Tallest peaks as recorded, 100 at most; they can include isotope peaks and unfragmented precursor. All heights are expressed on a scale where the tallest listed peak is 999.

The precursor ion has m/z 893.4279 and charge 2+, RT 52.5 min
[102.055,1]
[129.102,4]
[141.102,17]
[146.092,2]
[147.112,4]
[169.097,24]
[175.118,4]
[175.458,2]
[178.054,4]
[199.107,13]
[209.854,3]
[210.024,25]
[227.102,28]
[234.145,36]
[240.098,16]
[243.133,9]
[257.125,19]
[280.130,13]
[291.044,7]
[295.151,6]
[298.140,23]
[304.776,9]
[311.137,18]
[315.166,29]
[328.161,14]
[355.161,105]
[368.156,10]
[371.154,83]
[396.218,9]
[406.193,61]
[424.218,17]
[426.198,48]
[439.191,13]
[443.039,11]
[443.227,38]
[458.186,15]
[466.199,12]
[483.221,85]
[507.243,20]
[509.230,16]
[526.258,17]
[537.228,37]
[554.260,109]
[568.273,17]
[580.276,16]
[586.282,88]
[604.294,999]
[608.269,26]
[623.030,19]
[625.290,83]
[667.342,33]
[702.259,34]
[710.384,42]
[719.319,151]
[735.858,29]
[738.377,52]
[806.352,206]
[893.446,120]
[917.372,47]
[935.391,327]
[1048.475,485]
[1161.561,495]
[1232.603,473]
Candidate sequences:
1) APEQQALLESDPTGDSK: 99%
Modifications: none
Molecular formula: C74H120N20O31
Theoretical neutral mass: 1784.8428 Da
Precursor mass error: -0.9 ppm
Intensity explained: 89%
Taxon: Chlamydomonas reinhardtii
Order taken from the database: A1-P2, G14-D15
Matched peaks: 102.055 -> immonium E; 129.102 -> y1-H2O; 141.102 -> a2; 147.112 -> y1; 169.097 -> b2; 199.107 -> internal PT; 227.102 -> internal PE; 234.145 -> y2; 243.133 -> internal LE; 257.125 -> internal QQ; 280.130 -> b3-H2O; 298.140 -> b3; 328.161 -> internal QQA; 355.161 -> internal PEQ; 371.154 -> internal DPTG; 406.193 -> y4; 426.198 -> b4; 458.186 -> internal PTGDS; 483.221 -> internal PEQQ; 507.243 -> y5; 526.258 -> a5; 537.228 -> b5-NH3; 554.260 -> b5; 586.282 -> y6-H2O; 604.294 -> y6; 608.269 -> b6-NH3; 625.290 -> b6; 667.342 -> internal PEQQAL; 710.384 -> a7; 719.319 -> y7; 735.858 -> y14-H2O^2; 738.377 -> b7; 806.352 -> y8; 935.391 -> y9; 1048.475 -> y10; 1161.561 -> y11; 1232.603 -> y12

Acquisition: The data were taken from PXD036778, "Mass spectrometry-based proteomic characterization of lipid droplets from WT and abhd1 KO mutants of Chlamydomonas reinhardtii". The biological material was derived from Chlamydomonas reinhardtii. Conditions of this sample: material: isolated lipid droplets; treatment: nitrogen starvation; genotype: abhd1-2 knockout. The enzyme used for digestion was trypsin. Spectra were acquired on Q Exactive HF.